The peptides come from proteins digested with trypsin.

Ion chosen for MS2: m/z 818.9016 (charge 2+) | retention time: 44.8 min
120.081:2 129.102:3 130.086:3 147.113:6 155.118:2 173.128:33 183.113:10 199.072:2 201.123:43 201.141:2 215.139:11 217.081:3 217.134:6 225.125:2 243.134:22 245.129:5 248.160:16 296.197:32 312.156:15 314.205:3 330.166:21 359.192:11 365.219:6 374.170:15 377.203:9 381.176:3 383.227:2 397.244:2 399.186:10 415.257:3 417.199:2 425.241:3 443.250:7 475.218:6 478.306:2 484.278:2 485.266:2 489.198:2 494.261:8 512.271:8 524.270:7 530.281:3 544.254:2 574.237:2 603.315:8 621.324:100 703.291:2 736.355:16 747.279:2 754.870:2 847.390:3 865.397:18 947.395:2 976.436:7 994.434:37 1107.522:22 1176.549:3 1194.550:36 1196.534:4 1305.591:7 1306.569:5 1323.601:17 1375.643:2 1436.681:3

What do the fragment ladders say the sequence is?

The precursor at m/z 818.9016 with charge 2+ has a neutral mass of 1635.789 Da.

From the C-terminus, the y series, with water plus one proton (19.018) as its origin:
y1 147.113: +128.095 = K
y2 248.160: +101.047 = T
y3 377.203: +129.043 = E
y4 524.270: +147.067 = F
y5 621.324: +97.054 = P
y6 736.355: +115.031 = D
y7 865.397: +129.042 = E
y8 994.434: +129.037 = E
y9 1107.522: +113.088 = L/I
y10 1194.550: +87.028 = S
y11 1323.601: +129.051 = E
y12 1436.681: +113.080 = L/I
Delta mass, final y ion to intact peptide (MH+): 200.11 = a gap that could be L/I + S, or T + V

The b ladder begins at 1.007 (a proton) and is read from the N-terminus:
b2 201.123: +200.116 = a gap that could be L/I + S, or T + V
b3 314.205: +113.082 = L/I
b4 443.250: +129.045 = E
b5 530.281: +87.031 = S

Sequence with mass gaps: {200.116}LESLEEDPFETK. I and L are not distinguished.

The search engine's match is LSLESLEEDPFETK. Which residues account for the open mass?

200.116 Da is LS, whose residues add up to 200.116.
Peptide mass: 1635.788 Da (calculated).

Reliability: confident
Fragment ions: [(147.113, "y1"), (248.160, "y2"), (377.203, "y3"), (524.270, "y4"), (621.324, "y5"), (736.355, "y6"), (865.397, "y7"), (994.434, "y8"), (1107.522, "y9"), (1194.550, "y10"), (1323.601, "y11"), (1436.681, "y12"), (201.123, "b2"), (314.205, "b3"), (443.250, "b4"), (530.281, "b5"), (129.102, "y1-H2O"), (130.086, "y1-NH3"), (359.192, "y3-H2O"), (603.315, "y5-H2O"), (847.390, "y7-H2O"), (976.436, "y8-H2O"), (1176.549, "y10-H2O"), (1305.591, "y11-H2O"), (1306.569, "y11-NH3"), (183.113, "b2-H2O"), (296.197, "b3-H2O"), (425.241, "b4-H2O"), (512.271, "b5-H2O"), (173.128, "a2"), (415.257, "a4"), (199.072, "ES-H2O internal"), (215.139, "LE-CO internal"), (217.081, "ES internal"), (217.134, "PF-CO internal"), (225.125, "LE-H2O internal"), (243.134, "LE internal"), (245.129, "PF internal"), (312.156, "SLE-H2O internal"), (330.166, "SLE internal"), (374.170, "PFE internal"), (417.199, "SLES internal"), (475.218, "PFET internal"), (489.198, "EDPF internal"), (120.081, "imm F")]